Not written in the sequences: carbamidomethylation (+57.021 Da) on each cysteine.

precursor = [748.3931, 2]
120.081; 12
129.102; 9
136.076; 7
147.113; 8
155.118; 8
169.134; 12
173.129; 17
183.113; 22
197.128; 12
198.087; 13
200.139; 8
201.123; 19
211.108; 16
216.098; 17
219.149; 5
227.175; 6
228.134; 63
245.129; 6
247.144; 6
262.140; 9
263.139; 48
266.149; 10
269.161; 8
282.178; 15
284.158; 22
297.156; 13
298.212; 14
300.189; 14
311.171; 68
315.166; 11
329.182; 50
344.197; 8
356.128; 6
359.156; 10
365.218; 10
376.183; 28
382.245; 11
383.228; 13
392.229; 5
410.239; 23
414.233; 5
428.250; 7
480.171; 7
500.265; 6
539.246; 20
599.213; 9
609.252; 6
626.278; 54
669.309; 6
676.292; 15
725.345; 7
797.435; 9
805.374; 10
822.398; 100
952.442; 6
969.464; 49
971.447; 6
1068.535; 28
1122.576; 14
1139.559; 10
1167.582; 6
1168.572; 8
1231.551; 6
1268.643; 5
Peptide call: LNTVVFPVSYNDK
Probability correct: 99%
Modified residues: none
Monoisotopic mass: 1494.7718 Da
Precursor error: -0.1 ppm
Matched intensity: 79%
Bonds covered: 11 of 12
Measured neutral mass: 1494.772 Da
Residues whose order the peaks leave open: L1-N2
Annotation: 147.11 y1, 262.14 y2, 376.18 y3, 539.25 y4, 626.28 y5, 725.35 y6, 822.40 y7, 969.46 y8, 1068.54 y9, 1268.64 y11, 228.13 b2, 329.18 b3, 428.25 b4, 129.10 y1-H2O, 359.16 y3-NH3, 609.25 y5-NH3, 805.37 y7-NH3, 952.44 y8-NH3, 211.11 b2-NH3, 311.17 b3-H2O, 410.24 b4-H2O, 200.14 a2, 169.13 internal-PV-CO, 173.13 internal-TV-CO, 183.11 internal-TV-H2O, 197.13 internal-PV, 198.09 internal-NT-H2O, 201.12 internal-TV, 216.10 internal-NT, 219.15 internal-VF-CO, 245.13 internal-FP, 247.14 internal-VF, 266.15 internal-PVS-H2O, 284.16 internal-PVS, 297.16 internal-NTV-H2O, 300.19 internal-TVV, 315.17 internal-NTV, 344.20 internal-VFP, 414.23 internal-NTVV, 480.17 internal-SYND, 676.29 internal-PVSYND, 120.08 Imm-F, 136.08 Imm-Y

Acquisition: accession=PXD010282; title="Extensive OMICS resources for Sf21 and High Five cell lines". The study's record names Spodoptera frugiperda and Trichoplusia ni. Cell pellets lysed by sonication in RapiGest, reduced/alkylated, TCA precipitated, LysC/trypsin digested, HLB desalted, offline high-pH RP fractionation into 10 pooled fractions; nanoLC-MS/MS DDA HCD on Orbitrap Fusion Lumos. Sample details: strain: Sf21; material: cells; extract: tryptic peptides, high pH reversed-phase prefractionated; method: MaxQuant Andromeda peak list, HCD FTMS. enzyme=trypsin. Charge deconvolution was applied to those fragments whose charge was readable.